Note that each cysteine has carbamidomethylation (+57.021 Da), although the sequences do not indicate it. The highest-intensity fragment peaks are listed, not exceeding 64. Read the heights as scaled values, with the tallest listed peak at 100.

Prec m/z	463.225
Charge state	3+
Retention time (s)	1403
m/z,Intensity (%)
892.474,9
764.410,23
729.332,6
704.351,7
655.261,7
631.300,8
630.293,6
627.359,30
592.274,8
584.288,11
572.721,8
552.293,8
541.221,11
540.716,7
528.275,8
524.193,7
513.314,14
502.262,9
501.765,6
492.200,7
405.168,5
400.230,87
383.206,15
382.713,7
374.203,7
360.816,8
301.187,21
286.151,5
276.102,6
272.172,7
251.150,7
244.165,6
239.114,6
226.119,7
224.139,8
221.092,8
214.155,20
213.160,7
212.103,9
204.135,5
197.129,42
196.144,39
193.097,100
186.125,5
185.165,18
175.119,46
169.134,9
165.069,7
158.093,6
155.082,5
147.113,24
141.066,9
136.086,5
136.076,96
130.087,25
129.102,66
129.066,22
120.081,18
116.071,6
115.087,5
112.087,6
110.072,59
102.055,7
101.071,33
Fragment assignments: y1 +R = 175.12, y3 +PQ = 400.23, y4 +I = 513.31, y5 +N = 627.36, y6 +H = 764.41, y6++ = 382.71, y7 +Q = 892.47, y9++ +M[Oxidation]Q = 584.29, b2 +GY = 221.09, y1-NH3 = 158.09, y2-NH3 = 286.15, y3-NH3 = 383.21, y8-NH3++ = 502.26, y9-CH4SO++ = 552.29, a2 = 193.10, int(PQ) = 226.12, int(M[Oxidation]Q) = 276.10, int(M[Oxidation]QQH) = 541.22, immonium Q = 101.07, immonium H = 110.07, immonium R-NH3 = 112.09, immonium Y = 136.08
Call: GYM[Oxidation]QQHNIPQR
Estimated confidence: almost certain, 99%
Intensity explained: 54%
Backbone bonds with an ion: 7 of 10
Neutral mass: 1386.653 Da
Order taken from the database: G1-Y2, M3-Q4, P9-Q10

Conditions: Sampled organism(s): Homo sapiens. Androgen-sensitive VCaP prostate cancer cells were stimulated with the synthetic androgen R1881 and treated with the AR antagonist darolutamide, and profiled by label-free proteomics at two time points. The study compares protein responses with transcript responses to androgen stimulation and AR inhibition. Sample conditions: strain: VCaP; material: prostate cancer cell line. Peptides were produced with trypsin as the protease. The spectra come from Q Exactive Plus, and fragmentation was by HCD.